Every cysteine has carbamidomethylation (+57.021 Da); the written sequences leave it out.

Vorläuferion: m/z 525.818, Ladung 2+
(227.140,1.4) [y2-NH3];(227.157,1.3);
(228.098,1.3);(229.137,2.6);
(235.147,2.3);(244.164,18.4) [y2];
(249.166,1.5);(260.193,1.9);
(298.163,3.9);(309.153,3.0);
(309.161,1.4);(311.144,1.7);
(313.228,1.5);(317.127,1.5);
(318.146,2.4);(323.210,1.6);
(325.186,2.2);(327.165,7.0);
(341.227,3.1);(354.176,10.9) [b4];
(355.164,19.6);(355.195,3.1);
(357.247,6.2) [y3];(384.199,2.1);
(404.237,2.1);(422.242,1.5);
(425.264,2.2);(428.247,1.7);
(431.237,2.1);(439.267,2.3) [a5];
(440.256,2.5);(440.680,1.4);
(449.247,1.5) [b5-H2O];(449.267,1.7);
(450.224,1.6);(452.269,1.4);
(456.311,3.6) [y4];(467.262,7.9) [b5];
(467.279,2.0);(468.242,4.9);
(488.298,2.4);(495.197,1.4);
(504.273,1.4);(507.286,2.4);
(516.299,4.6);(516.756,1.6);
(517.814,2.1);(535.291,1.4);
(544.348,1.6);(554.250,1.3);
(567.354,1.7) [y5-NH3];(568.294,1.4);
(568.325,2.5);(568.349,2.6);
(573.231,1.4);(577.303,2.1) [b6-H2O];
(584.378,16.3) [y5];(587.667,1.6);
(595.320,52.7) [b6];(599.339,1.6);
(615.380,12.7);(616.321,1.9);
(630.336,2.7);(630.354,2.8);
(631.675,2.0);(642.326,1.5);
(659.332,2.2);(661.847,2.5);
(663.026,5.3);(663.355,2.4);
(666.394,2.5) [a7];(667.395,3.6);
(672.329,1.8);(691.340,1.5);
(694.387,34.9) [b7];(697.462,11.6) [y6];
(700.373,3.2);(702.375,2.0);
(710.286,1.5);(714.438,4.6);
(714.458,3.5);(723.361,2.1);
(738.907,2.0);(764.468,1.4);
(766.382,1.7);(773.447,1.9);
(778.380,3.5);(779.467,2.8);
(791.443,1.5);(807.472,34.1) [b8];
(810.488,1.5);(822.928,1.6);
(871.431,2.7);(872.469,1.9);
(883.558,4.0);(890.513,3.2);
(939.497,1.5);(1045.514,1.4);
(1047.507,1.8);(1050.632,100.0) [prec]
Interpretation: QGS(-h2o)VLQVLPK (65%); else none of these (35%)
Measured neutral mass: 1049.621 Da

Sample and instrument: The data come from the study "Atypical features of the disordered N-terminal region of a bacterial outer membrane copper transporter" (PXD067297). The sample was prepared from Caulobacter vibrioides NA1000. The sample: strain: NA1000; medium: PYE. Enzymatic digestion was performed using trypsin. Acquisition instrument: timsTOF Pro.